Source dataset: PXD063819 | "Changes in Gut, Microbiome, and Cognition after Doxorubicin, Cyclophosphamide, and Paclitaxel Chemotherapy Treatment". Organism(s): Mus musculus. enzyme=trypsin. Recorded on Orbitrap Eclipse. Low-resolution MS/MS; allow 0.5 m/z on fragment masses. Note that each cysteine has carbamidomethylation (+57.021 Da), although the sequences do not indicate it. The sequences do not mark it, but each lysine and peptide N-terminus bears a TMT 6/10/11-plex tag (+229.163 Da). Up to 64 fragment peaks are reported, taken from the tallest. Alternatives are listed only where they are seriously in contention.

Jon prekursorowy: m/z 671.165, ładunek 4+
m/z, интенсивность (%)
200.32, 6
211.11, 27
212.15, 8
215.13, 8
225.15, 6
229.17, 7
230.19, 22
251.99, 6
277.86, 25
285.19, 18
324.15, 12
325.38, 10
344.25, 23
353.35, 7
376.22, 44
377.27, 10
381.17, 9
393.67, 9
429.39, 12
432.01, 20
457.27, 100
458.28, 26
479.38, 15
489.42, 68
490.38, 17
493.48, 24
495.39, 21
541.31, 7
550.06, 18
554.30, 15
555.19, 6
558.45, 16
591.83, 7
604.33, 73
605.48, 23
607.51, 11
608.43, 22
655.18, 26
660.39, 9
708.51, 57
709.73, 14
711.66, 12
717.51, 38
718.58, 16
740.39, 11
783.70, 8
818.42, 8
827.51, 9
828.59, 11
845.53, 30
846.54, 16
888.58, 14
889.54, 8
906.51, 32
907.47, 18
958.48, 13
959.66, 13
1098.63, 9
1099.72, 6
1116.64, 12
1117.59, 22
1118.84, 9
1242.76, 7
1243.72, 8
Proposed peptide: NLPPGPTPLPIIGNILQLDLK (prob. 99%)
Chemical formula: C120[13C]8H215N27[15N]2O32
Share of listed intensity explained: 63%
Bonds covered: 14 of 20
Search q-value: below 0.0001
Measured neutral mass: 2680.631 Da
Order not fixed by the main ion series: P4-G5, P6-T7, P8-L9, G13-I15
Peaks accounted for:
mz,ion
229.17,b2++
277.86,b3++
344.25,b1
376.22,y1
377.27,y1 iso1
429.39,a2
457.27,b2
458.28,b2 iso1
489.42,y2
490.38,y2 iso1
554.30,b3
555.19,b3 iso1
604.33,y3
605.48,y3 iso1
607.51,b10++
708.51,b5
711.66,b12-H2O++
717.51,y4
718.58,y4 iso1
783.70,y12++
827.51,y5-H2O
845.53,y5
846.54,y5 iso1
888.58,y14++ or b7-H2O
906.51,b7
907.47,b7 iso1
958.48,y6
1098.63,b9-H2O
1116.64,b9
1242.76,y9